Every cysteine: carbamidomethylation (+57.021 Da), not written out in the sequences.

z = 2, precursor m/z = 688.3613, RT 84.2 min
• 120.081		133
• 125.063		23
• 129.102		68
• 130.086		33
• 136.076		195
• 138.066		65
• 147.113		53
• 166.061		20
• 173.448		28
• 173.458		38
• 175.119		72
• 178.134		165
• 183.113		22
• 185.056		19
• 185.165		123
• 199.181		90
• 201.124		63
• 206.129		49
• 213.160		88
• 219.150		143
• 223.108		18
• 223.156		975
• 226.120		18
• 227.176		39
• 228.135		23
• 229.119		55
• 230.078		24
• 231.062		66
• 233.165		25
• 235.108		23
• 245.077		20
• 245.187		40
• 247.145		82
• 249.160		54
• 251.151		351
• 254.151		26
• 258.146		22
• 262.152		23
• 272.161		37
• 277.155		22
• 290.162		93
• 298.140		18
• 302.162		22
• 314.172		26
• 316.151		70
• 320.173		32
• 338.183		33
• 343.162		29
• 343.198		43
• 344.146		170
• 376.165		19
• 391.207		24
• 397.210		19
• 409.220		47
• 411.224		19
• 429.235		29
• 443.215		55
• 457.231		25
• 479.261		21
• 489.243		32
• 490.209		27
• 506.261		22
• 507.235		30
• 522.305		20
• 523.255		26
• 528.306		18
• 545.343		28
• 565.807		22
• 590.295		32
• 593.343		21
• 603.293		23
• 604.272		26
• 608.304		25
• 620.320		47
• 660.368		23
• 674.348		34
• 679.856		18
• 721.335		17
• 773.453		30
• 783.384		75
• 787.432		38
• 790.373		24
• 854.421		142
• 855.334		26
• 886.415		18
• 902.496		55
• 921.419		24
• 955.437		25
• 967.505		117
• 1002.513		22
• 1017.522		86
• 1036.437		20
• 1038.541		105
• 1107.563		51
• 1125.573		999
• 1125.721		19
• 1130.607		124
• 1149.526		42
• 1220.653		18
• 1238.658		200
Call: HISALAYLNMSR - 99%
Elemental formula: C60H98N18O17S
Calculated mass: 1374.7078 Da
Mass error: +0.2 ppm
Share of listed intensity explained: 57%
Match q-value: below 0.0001
Organism: Fusobacterium nucleatum
Precursor neutral mass: 1374.708 Da
Annotation:
ion	m/z
y1+	175.119
y2+	262.152
y4+	507.235
y5+	620.320
y6+	783.384
y7+	854.421
y8+	967.505
y9+	1038.541
y10+	1125.573
y11+	1238.658
b2+	251.151
b3+	338.183
b4+	409.220
b5+	522.305
b6+	593.343
y3-NH3+	376.165
y4-NH3+	490.209
y5-NH3+	603.293
y10-H2O+	1107.563
y11-H2O+	1220.653
b3-H2O+	320.173
b4-H2O+	391.207
a2+	223.156
int IS-H2O	183.113
int IS	201.124
int LN	228.135
int AY	235.108
int YL-CO	249.160
int ISA-H2O	254.151
int ISA	272.161
int YL	277.155
int SALA	343.198
imm Y	136.076
Another precursor seems to contribute: VFLDEIDRIEK [z=2] - y1+ 147.113, b2+ 247.145, y4+ 545.343, y5+ 660.368, y6+ 773.453, y7+ 902.496, y8+ 1017.522, y9+ 1130.607

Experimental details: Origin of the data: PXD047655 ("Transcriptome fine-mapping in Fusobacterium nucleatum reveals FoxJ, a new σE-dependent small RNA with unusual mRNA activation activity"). Species sampled: Fusobacterium nucleatum subsp. nucleatum ATCC 23726. The study maps transcript 5' and 3' ends in Fusobacterium nucleatum and characterises FoxJ, a sigma E-dependent small RNA. Proteomics compared cells overexpressing FoxJ from a plasmid with empty-plasmid controls, by analysis of an excised SDS gel band and by label-free total proteome analysis. Sample conditions: strain: ATCC 23726; material: cells; genome: NZ_CP028109.1. The proteins underwent trypsin digestion. Precursors were fragmented using HCD; instrument: Orbitrap Fusion.